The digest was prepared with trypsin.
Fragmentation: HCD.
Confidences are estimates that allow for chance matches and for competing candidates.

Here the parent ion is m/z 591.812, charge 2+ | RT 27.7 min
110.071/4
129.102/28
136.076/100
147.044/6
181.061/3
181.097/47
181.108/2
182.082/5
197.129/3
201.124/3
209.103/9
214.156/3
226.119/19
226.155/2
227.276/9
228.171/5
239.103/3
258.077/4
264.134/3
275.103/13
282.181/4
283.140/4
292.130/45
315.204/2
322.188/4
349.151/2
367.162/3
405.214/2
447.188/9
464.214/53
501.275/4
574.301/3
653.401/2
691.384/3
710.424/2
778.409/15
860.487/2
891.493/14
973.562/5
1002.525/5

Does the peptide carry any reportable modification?
Nope.

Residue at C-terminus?
Y = tyrosine.

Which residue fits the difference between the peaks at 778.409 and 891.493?
Delta = 113.084; match: leucine or isoleucine (L/I) (residue mass 113.084).

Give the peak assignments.
182.082 y1; 239.103 y2; 367.162 y3; 464.214 y4; 691.384 y6; 778.409 y7; 891.493 y8; 292.130 b2; 405.214 b3; 501.275 b9++; 349.151 y3-H2O; 447.188 y4-NH3; 1002.525 y9-NH3; 275.103 b2-NH3; 264.134 a2; 201.124 int. IS; 226.119 int. PQ; 226.155 int. KP; 228.171 int. VK; 283.140 int. PQG; 315.204 int. SVK; 136.076 Y immonium

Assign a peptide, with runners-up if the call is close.
- YQISVKPQGY (99%)

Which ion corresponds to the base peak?
The m/z 136.076 peak is Y immonium, meaning the immonium ion of tyrosine.

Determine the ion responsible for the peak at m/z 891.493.
The m/z 891.493 peak is y8, meaning the last 8 residues (ISVKPQGY), charge 1+.